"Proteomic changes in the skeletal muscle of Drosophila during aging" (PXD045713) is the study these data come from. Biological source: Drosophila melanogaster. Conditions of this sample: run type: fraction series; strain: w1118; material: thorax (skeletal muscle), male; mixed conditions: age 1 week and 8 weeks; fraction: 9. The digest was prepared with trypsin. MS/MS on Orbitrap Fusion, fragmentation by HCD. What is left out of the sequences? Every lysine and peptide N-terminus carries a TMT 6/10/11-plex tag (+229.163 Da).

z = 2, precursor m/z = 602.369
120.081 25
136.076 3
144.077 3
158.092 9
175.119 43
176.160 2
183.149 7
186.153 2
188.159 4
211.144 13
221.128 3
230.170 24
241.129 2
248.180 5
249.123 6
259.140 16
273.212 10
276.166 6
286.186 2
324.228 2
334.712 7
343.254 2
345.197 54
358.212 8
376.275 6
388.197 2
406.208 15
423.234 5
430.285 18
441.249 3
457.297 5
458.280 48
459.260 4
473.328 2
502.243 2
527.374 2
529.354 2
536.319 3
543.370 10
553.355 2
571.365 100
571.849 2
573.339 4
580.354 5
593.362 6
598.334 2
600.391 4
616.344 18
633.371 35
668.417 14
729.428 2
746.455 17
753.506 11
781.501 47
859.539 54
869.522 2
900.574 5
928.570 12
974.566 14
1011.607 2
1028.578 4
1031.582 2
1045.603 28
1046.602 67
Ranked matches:
* DILPLFTR - very high, 99%
Modified residues: only the fixed ones
Molecular formula: C54[13C]4H95N12[15N]O14
Intensity explained: 76%
Cleavages seen: 7 of 7
Protein match: Queuine tRNA-ribosyltransferase accessory subunit 2 (CG3434, Q9VSZ6)
Species: Drosophila melanogaster
Peak labels:
120.081 immonium F
158.092 y1-NH3
175.119 y1
183.149 internal-LP-CO
211.144 internal-LP
221.128 internal-FT-CO
230.170 intact tag
249.123 internal-FT
259.140 y2-NH3
276.166 y2
324.228 internal-ILP
345.197 b1
358.212 internal-PLF
406.208 y3-NH3
423.234 y3
430.285 a2
458.280 b2
459.260 internal-PLFT
536.319 y4
543.370 a3
553.355 b3-H2O
571.365 b3
593.362 prec-H2O²⁺
616.344 y5-NH3
633.371 y5
668.417 b4
729.428 y6-NH3
746.455 y6
753.506 a5
781.501 b5
859.539 y7
900.574 a6
928.570 b6
1011.607 b7-H2O